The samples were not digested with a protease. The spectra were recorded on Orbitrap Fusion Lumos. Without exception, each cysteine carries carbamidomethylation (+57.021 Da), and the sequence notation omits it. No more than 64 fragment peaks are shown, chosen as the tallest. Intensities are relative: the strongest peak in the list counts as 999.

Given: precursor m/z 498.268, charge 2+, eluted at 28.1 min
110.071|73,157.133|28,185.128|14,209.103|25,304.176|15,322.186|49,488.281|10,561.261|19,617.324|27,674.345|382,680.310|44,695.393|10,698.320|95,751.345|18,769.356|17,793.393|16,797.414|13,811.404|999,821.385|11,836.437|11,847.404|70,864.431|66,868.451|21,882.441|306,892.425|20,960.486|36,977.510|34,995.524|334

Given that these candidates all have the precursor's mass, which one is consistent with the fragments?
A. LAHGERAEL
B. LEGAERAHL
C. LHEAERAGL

Answer A: LAHGERAEL. b and y ions with a match: 8 for A, 2 for B and 2 for C.

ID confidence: 99%
Fragment annotation: [(110.071, "H immonium"), (157.133, "a2"), (185.128, "b2"), (209.103, "int(AH)"), (304.176, "b3-18"), (322.186, "b3"), (488.281, "y4"), (617.324, "y5"), (674.345, "y6"), (793.393, "y7-18"), (811.404, "y7"), (836.437, "a8"), (847.404, "b8-17"), (864.431, "b8"), (882.441, "y8"), (995.524, "parent")]